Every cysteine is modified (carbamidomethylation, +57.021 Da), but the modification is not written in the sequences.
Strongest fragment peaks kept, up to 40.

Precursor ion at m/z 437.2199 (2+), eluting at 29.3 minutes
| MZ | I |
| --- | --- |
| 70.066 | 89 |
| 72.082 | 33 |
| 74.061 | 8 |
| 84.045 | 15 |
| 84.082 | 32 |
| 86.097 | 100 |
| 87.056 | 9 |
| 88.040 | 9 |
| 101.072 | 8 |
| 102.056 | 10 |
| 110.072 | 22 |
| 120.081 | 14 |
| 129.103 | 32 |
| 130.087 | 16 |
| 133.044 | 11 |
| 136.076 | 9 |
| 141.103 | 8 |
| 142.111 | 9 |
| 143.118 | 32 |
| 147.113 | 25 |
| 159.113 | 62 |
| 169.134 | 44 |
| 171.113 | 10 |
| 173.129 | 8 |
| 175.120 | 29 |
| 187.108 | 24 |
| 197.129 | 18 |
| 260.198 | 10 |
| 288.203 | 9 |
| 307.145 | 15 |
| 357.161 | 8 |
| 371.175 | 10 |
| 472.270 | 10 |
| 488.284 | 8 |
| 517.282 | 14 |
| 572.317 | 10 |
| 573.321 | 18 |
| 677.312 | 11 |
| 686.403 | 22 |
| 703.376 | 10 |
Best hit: PVCPLCK (fairly confident, 90%)
Molecular formula: C37H64N10O10S2; Calculated monoisotopic mass: 872.4248 Da; Precursor mass error: +0.5 ppm; Explained intensity: 54%; Backbone bonds with an ion: 4 of 6; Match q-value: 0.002; Protein's organism: Homo sapiens; Measured neutral mass: 872.425 Da; Residues the ladder does not order: P1-V2, P4-L5
Peak labels: 86.097 -> imm L/I | 70.066 -> imm P | 169.134 -> a(2) | 72.082 -> imm V | 84.082 -> imm K-NH3 | 129.103 -> y(1)-H2O | 147.113 -> y(1) | 197.129 -> b(2) | 130.087 -> y(1)-NH3 | 307.145 -> y(2) | 517.282 -> y(4) | 133.044 -> imm C(cam) | 677.312 -> y(5) | 371.175 -> internal CPL | 357.161 -> b(3)

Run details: The sample under study is from Homo sapiens. Recorded for this sample: time: 7 h; method: label-free. Cleavage enzyme: trypsin. MS2 fragmentation method: HCD.